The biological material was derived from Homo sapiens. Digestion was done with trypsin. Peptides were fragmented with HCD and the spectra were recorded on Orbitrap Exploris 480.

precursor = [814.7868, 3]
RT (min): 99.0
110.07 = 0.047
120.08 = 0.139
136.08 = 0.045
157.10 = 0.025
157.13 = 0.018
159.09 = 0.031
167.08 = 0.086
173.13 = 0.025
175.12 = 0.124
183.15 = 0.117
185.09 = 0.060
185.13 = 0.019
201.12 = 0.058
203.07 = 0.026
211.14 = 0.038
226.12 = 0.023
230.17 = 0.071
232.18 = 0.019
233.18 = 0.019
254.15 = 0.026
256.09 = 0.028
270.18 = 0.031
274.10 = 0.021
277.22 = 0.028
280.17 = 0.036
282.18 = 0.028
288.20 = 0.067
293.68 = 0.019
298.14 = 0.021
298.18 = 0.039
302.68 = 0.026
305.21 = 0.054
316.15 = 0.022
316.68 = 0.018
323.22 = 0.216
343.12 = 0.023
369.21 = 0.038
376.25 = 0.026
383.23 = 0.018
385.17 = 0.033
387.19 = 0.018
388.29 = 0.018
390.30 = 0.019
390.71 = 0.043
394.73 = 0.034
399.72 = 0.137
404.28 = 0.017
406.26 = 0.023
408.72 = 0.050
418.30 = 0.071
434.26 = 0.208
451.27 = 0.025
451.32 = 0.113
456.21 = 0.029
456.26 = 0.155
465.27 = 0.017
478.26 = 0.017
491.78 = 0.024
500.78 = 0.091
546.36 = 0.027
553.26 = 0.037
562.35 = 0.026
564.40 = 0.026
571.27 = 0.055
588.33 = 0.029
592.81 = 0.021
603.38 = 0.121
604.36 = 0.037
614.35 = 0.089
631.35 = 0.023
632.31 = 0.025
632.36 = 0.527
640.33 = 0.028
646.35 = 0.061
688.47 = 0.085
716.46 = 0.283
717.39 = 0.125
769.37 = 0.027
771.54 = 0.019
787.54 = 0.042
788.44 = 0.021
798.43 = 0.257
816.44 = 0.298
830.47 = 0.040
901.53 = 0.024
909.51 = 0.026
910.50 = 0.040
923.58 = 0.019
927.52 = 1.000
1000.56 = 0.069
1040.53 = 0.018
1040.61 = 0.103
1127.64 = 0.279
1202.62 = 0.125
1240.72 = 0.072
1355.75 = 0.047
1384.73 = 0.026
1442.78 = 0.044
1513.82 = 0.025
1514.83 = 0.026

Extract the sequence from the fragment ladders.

Converting the precursor at m/z 814.7868 (3+) to neutral mass gives 2441.339 Da.

y ladder from the C-terminus, baseline water + proton = 19.018:
y1 175.12: +156.10 = R
y2 288.20: +113.08 = L/I
y? 646.35: +358.15 = unidentified residues
y? 717.39: +71.04 = A
y? 830.47: +113.08 = L/I
y? 927.52: +97.05 = P
y? 1040.61: +113.09 = L/I
y? 1127.64: +87.03 = S
y? 1240.72: +113.08 = L/I
y? 1355.75: +115.03 = D
y? 1442.78: +87.03 = S
y? 1513.82: +71.04 = A
Between the last y ion and the whole peptide (MH+): 928.53 = unidentified residues

b ions read from the N-terminal end; the starting point is a proton (1.007):
b1 434.26: +433.25 = E with the terminal +304.21
b3 632.36: +198.10 = a gap consistent with P + T
b5 816.44: +184.08 = a gap consistent with P + S
b7 1000.56: +184.12 = a gap consistent with A + L/I
b9 1202.62: +202.06 = a gap consistent with A + M, or D + S

The complement of y 1513.82 lies 113.09 from b 816.44: L/I

Together the steps give (tmtpro)-E[gap 198.10][gap 184.08]LASDLSLPLA[gap 358.15]LR, with each open stretch written as its mass. Any L could be I.

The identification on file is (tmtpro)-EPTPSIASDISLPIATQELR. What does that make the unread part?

198.10: PT, 198.100 by calculation
184.08: PS, 184.085 by calculation
358.15: TQE, 358.149 by calculation
The peptide's calculated mass is 2441.334 Da.

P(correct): 0.99
Fragment ions: 927.52 -> y(8) | 632.36 -> b(3) | 816.44 -> b(5) | 1127.64 -> y(10) | 798.43 -> b(5)-H2O | 434.26 -> b(1) | 717.39 -> y(6) | 1202.62 -> b(9) | 175.12 -> y(1) | 183.15 -> LP-CO internal | 1040.61 -> y(9) | 614.35 -> b(3)-H2O | 167.08 -> PS-H2O internal | 1240.72 -> y(11) | 1000.56 -> b(7) | 288.20 -> y(2) | 646.35 -> y(5) | 185.09 -> PS internal | 201.12 -> SI internal | 571.27 -> PSIASD internal | 305.21 -> intact tag | 1355.75 -> y(12) | 1442.78 -> y(13) | 830.47 -> y(7) | 910.50 -> y(8)-NH3 | 298.18 -> PSI internal | 211.14 -> LP internal | 369.21 -> PSIA internal | 604.36 -> a(3) | 280.17 -> PSI-H2O internal | 282.18 -> PIA internal | 256.09 -> ASD-H2O internal | 640.33 -> PIATQE internal | 1384.73 -> b(11)-H2O | 203.07 -> SD internal | 909.51 -> y(8)-H2O | 1514.83 -> y(14) 13C | 173.13 -> SI-CO internal | 1513.82 -> y(14) | 157.10 -> PS-CO internal | 406.26 -> a(1) | 316.15 -> SDI internal | 788.44 -> a(5) | 298.14 -> SDI-H2O internal | 274.10 -> ASD internal | 185.13 -> IA internal | 157.13 -> IA-CO internal | 383.23 -> PIAT internal | 387.19 -> IASD internal